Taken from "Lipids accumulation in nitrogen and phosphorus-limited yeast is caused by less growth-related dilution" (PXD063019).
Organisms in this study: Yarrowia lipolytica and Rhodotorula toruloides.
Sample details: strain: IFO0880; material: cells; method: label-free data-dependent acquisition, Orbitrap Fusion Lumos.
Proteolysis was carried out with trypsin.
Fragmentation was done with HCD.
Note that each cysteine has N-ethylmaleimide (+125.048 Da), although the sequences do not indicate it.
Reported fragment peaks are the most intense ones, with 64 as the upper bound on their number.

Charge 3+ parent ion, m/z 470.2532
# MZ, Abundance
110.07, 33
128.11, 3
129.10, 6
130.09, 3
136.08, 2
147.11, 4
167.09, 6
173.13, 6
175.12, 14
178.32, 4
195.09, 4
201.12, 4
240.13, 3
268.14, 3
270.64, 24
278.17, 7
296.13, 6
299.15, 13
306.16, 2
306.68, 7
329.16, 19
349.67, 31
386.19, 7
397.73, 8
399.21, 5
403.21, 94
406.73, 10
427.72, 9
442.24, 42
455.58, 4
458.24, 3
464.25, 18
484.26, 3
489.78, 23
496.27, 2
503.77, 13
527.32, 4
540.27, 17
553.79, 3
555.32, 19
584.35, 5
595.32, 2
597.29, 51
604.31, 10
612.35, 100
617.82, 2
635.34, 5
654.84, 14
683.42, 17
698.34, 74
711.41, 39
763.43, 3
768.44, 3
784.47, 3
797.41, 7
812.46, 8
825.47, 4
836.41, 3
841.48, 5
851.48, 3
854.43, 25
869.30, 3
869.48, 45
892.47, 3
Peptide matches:
* RGDILGVTGHPMR (prob. 99%)
PTMs: none
Cleavages seen: 10 of 12
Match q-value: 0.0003
Neutral mass: 1407.738 Da
Order taken from the database: R1-D3
Peak assignments:
mz,ion
175.12,y1
306.16,y2
403.21,y3
540.27,y4
270.64,y4(2+)
597.29,y5
299.15,y5(2+)
698.34,y6
349.67,y6(2+)
797.41,y7
399.21,y7(2+)
854.43,y8
427.72,y8(2+)
484.26,y9(2+)
329.16,b3
442.24,b4
555.32,b5
278.17,b5(2+)
612.35,b6
306.68,b6(2+)
711.41,b7
812.46,b8
406.73,b8(2+)
869.48,b9
503.77,b10(2+)
617.82,b12(2+)
386.19,y3-NH3
836.41,y8-H2O
595.32,b6-NH3
397.73,b8-H2O(2+)
851.48,b9-H2O
584.35,a6
683.42,a7
784.47,a8
464.25,p-H2O(3+)
167.09,internal GH-CO
173.13,internal VT-CO
195.09,internal GH
201.12,internal VT
296.13,internal TGH
110.07,imm(H)